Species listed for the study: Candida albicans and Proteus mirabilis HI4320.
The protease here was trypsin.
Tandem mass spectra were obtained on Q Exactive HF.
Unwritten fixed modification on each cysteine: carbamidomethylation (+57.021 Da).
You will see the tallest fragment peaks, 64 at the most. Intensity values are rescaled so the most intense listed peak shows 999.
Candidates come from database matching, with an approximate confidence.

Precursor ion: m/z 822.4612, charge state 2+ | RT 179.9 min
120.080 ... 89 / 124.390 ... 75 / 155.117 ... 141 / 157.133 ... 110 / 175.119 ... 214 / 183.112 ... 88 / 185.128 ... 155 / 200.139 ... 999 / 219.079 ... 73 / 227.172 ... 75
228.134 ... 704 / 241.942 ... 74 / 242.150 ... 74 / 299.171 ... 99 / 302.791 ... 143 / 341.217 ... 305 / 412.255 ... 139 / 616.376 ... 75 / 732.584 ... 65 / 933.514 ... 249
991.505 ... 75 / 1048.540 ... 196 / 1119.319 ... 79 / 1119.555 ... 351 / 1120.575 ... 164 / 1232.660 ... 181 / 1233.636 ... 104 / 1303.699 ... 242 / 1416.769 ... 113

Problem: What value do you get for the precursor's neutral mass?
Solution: In daltons, 1642.908, from (m/z − 1.00728) × 2.

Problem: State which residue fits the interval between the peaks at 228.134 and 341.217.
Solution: The spacing of 113.083 matches leucine or isoleucine (L/I), whose residue mass is 113.084.

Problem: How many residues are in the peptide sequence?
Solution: 15 residues long.

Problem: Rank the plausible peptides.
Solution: NIIAIADSMVSQLLR
Probability: 0.99
Close rivals: -

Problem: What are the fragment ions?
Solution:
200.139	a2
228.134	b2
341.217	b3
933.514	y8
1303.699	y12
175.119	y1
1048.540	y9
1232.660	y11
185.128	internal-IA
412.255	b4
1416.769	y13
157.133	internal-IA-CO
616.376	y5
242.150	internal-QL
219.079	internal-SM

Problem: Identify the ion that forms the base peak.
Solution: The annotation at m/z 200.139 is a2, which stands for the first 2 residues (NI), charge 1+, minus CO.

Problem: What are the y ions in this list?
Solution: y1, y5, y8, y9, y11, y12 and y13.